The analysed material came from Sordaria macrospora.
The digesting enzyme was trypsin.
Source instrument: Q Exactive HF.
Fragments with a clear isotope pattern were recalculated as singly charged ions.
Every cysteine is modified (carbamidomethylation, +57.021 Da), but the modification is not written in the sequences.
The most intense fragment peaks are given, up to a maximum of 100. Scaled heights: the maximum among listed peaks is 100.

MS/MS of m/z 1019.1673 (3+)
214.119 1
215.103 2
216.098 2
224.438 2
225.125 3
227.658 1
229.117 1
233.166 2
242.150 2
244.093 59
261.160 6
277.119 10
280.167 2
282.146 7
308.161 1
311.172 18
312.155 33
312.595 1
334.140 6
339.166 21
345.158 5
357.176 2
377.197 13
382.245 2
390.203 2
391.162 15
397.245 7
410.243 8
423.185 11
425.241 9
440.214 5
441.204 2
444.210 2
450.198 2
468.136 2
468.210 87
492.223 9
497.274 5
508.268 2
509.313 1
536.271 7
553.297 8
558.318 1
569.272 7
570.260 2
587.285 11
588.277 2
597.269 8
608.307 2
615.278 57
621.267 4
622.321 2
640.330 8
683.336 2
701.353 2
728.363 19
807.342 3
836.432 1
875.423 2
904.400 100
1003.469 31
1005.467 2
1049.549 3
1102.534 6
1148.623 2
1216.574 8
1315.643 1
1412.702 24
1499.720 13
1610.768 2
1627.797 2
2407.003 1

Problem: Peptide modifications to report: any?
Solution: Yes. Reportable: cyclisation to pyroglutamate on the N-terminus.

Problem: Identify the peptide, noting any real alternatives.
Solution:
1) [-17.0265]-QIGGEFLFEPVDIQSPVNVVPWEDMAR | 0.99

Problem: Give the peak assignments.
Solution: 377.197 -> y3 | 492.223 -> y4 | 621.267 -> y5 | 807.342 -> y6 | 904.400 -> y7 | 1003.469 -> y8 | 1102.534 -> y9 | 1216.574 -> y10 | 1412.702 -> y12 | 1499.720 -> y13 | 1627.797 -> y14 | 225.125 -> b2 | 282.146 -> b3 | 339.166 -> b4 | 468.210 -> b5 | 615.278 -> b6 | 728.363 -> b7 | 875.423 -> b8 | 1610.768 -> y14-NH3 | 450.198 -> b5-H2O | 597.269 -> b6-H2O | 311.172 -> a4 | 440.214 -> a5 | 587.285 -> a6 | 214.119 -> internal-VN | 215.103 -> internal-VD | 216.098 -> internal-QS | 229.117 -> internal-DI | 233.166 -> internal-FL-CO | 242.150 -> internal-IQ | 244.093 -> internal-GGE | 261.160 -> internal-FL | 277.119 -> internal-EF | 312.155 -> internal-PVD | 334.140 -> internal-GEF | 357.176 -> internal-DIQ | 390.203 -> internal-EFL | 391.162 -> internal-GGEF | 410.243 -> internal-PVNV | 425.241 -> internal-PVDI | 444.210 -> internal-DIQS | 509.313 -> internal-PVNVV | 553.297 -> internal-PVDIQ | 640.330 -> internal-PVDIQS

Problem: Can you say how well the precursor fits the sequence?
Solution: Theory gives m/z 1019.1672; the error is then +0.1 ppm.

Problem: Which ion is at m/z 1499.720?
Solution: At m/z 1499.720: y13, corresponding to the last 13 residues (SPVNVVPWEDMAR), charge 1+.